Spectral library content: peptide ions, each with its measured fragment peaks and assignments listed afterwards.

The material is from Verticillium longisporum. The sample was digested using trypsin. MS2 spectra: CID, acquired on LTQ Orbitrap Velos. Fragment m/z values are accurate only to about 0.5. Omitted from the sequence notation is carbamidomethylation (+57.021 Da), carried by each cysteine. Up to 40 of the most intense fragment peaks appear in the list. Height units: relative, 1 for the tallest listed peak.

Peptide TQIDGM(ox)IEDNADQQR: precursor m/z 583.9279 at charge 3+
923.42   0.16; 904.34   0.26 b8;
846.46   0.44 y7; 788.28   0.18 b14++;
775.28   0.30 b7; 760.81   0.45 y13++;
752.51   0.22; 751.62   0.27;
731.49   0.25 y6; 724.32   0.17 b13++;
704.20   0.17 y12++; 695.40   0.18;
662.18   0.37 b6; 644.29   0.20 b6-H2O;
637.41   0.55; 636.32   0.28;
617.30   0.26 y5; 602.69   0.59 b11++;
574.61   0.92; 573.59   0.41;
572.39   1.00; 571.75   0.77;
567.30   0.47; 566.47   0.75;
565.66   0.93; 564.86   0.33;
562.49   0.17; 561.34   0.18;
556.55   0.17; 548.20   0.21;
546.46   0.90 y4; 545.83   0.18;
542.53   0.21; 529.23   0.22 y4-NH3;
523.44   0.17; 511.27   0.24;
510.28   0.18 b9++; 485.25   0.51;
452.66   0.21 b8++; 431.39   0.21 y3
Reliability: near certain, 99%

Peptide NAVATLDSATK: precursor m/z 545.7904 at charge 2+
944.47   0.03 b10; 905.46   0.35 y9;
887.58   0.04 y9-H2O; 861.42   0.05;
806.46   1.00 y8; 788.45   0.07 y8-H2O;
773.49   0.03; 735.37   0.23 y7;
647.25   0.04; 634.35   0.12 y6;
570.01   0.03; 537.42   0.05;
536.76   0.41 precursor-H2O++; 535.70   0.05;
533.43   0.03; 528.15   0.16;
527.25   0.12; 521.39   0.09 y5;
519.38   0.02; 518.32   0.02;
514.17   0.03; 510.38   0.02;
496.41   0.03; 488.43   0.03;
472.93   0.03; 457.29   0.05 b5;
444.44   0.03; 439.03   0.03;
406.38   0.04 y4; 356.14   0.06 b4;
343.18   0.02; 288.26   0.74;
286.29   0.04; 285.24   0.42 b3;
271.13   0.05; 268.19   0.03 b3-NH3;
267.26   0.03 b3-H2O; 186.02   0.07 b2;
175.20   0.04; 158.07   0.03 a2
Reliability: near certain, 99%

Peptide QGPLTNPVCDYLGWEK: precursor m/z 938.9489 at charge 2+
1584.74   0.08 b14-NH3; 1583.94   0.05 b14-H2O;
1482.74   0.10 y12 isotope; 1481.74   0.11 y12;
1398.80   0.05 b13-NH3; 1381.65   0.24 y11 isotope;
1380.60   0.55 y11; 1358.61   0.06 b12;
1342.12   0.06; 1341.10   0.09;
1267.59   0.50 y10 isotope; 1266.57   1.00 y10;
1229.52   0.05; 1228.33   0.07;
1071.50   0.07 y8 isotope; 1070.51   0.22 y8;
1065.35   0.06 b10-H2O isotope; 1064.46   0.09 b10-H2O;
930.60   0.63; 929.97   1.00 precursor-H2O++;
922.58   0.06; 921.62   0.48;
910.49   0.09 y7; 875.26   0.04 y15++;
847.08   0.16; 846.41   0.25 y14++;
795.53   0.21 y6; 790.38   0.04 b8-NH3;
691.08   0.05 y11++; 633.65   0.06;
632.52   0.08 y5; 594.24   0.09 b6-NH3;
593.34   0.07 b6-H2O; 576.36   0.15 y9-H2O++;
559.28   0.04; 519.37   0.21 y4;
480.16   0.10 b5-NH3; 463.45   0.05 y3 isotope;
462.35   0.29 y3; 350.93   0.09
Reliability: near certain, 99%